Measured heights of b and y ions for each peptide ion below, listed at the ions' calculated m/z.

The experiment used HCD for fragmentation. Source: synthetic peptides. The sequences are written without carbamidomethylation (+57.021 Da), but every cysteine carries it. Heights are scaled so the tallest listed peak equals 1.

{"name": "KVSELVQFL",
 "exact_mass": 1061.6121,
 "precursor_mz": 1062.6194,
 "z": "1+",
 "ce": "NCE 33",
 "productMz": [132.102,228.171,279.170,315.203,407.229,444.245,557.329,656.398,784.456,931.525],
 "intensity": [0.08,0.11,0.08,0.13,0.08,0.33,0.85,1.00,0.53,0.43],
 "ion": ["y1","b2","y2","b3","y3","b4","b5","b6","b7","b8"]}

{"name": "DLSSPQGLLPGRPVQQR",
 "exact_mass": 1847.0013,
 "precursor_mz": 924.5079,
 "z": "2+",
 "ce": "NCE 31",
 "productMz": [175.119,229.118,303.178,316.150,431.236,469.270,525.812,582.354,610.865,627.357,685.315,723.420,766.936,783.458,798.399,810.452,866.995,911.483,937.533,1050.617,1221.659,1445.833,1673.897],
 "intensity": [0.26,0.10,0.03,0.04,0.01,0.08,0.04,0.02,0.04,0.20,0.03,0.19,0.06,0.02,0.05,0.09,1.00,0.04,0.09,0.03,0.06,0.03,0.05],
 "ion": ["y1","b2","y2","b3","y3","y8²⁺","y9²⁺","y10²⁺","y11²⁺","y5","b7","y13²⁺","y14²⁺","y6","b8","y15²⁺","y16²⁺","b9","y8","y9","b12","y13","b16"]}

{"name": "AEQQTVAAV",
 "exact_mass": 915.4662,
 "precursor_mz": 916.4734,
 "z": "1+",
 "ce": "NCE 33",
 "productMz": [189.123,201.087,260.160,329.146,457.204,558.252,657.320,728.357],
 "intensity": [0.06,0.66,0.03,1.00,0.32,0.57,0.20,0.16],
 "ion": ["y2","b2","y3","b3","b4","b5","b6","b7"]}

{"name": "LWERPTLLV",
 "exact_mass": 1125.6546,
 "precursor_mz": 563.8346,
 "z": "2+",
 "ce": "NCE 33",
 "productMz": [118.086,231.170,300.171,448.753,585.314,698.456,783.415,827.499,896.499,1009.583,1013.578],
 "intensity": [0.20,0.19,0.07,0.04,0.10,0.05,0.32,0.41,1.00,0.25,0.12],
 "ion": ["y1","y2","b2","b7²⁺","b4","y6","b6","y7","b7","b8","y8"]}